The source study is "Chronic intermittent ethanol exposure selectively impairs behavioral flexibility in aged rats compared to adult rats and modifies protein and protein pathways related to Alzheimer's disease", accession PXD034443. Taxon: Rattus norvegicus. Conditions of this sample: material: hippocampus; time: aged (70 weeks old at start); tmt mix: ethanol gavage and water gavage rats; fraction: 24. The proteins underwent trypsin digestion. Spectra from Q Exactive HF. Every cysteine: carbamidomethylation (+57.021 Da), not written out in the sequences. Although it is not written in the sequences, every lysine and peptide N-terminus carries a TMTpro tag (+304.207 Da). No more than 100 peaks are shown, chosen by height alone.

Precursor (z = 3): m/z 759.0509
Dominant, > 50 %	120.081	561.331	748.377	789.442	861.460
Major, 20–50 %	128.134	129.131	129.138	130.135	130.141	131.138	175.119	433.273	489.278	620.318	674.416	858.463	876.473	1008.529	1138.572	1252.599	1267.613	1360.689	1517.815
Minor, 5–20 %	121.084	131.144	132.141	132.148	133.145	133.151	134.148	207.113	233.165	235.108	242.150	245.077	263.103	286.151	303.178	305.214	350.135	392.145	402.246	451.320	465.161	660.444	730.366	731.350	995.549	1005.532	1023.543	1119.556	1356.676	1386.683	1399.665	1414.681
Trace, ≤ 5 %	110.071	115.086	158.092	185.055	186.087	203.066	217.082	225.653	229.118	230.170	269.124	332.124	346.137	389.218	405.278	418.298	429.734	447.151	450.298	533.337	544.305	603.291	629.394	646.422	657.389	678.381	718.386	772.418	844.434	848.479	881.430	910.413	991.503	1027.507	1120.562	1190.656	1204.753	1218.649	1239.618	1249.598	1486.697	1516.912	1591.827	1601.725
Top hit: QQLDSFDEFIQMSVQR
Probability: 0.99
PTMs: only the fixed ones | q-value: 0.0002 | Protein match: DNA-directed RNA polymerase subunit beta (Polr2b, A6JCV0) | Residues: 42-57 | Species: Rattus norvegicus | Residues whose order the peaks leave open: none
Fragment assignments: 120.081 is Imm-F, 121.084 is Imm-F isotope, 128.134 is reporter, 129.131 is reporter, 129.138 is reporter, 130.135 is reporter, 130.141 is reporter, 131.138 is reporter, 131.144 is reporter, 132.141 is reporter, 132.148 is reporter, 133.145 is reporter, 133.151 is reporter, 134.148 is reporter, 158.092 is y1-17, 175.119 is y1, 185.055 is int. DS-18, 203.066 is int. DS, 207.113 is int. SF-28, 217.082 is int. DE-28, 229.118 is int. LD, 235.108 is int. SF, 242.150 is int. QL, 245.077 is int. DE, 263.103 is int. FD, 286.151 is y2-17, 303.178 is y2, 305.214 is whole tag, 332.124 is int. DSF-18, 350.135 is int. DSF, 389.218 is int. FIQ, 392.145 is int. FDE, 402.246 is y3, 405.278 is a1, 433.273 is b1, 465.161 is int. DSFD, 489.278 is y4, 533.337 is a2, 544.305 is b2-17, 561.331 is b2, 603.291 is y5-17, 620.318 is y5, 646.422 is a3, 657.389 is b3-17, 674.416 is b3, 730.366 is y6-18, 731.350 is y6-17, 748.377 is y6, 772.418 is b4-17, 789.442 is b4, 844.434 is y7-17, 848.479 is a5, 858.463 is b5-18, 861.460 is y7, 876.473 is b5, 991.503 is y8-17, 995.549 is a6, 1005.532 is b6-18, 1008.529 is y8, 1023.543 is b6, 1119.556 is y9-18, 1120.562 is y9-18 isotope, 1138.572 is b7, 1239.618 is a8, 1249.598 is b8-18, 1252.599 is y10, 1267.613 is b8, 1386.683 is a9, 1399.665 is y11, 1414.681 is b9, 1486.697 is y12, 1601.725 is y13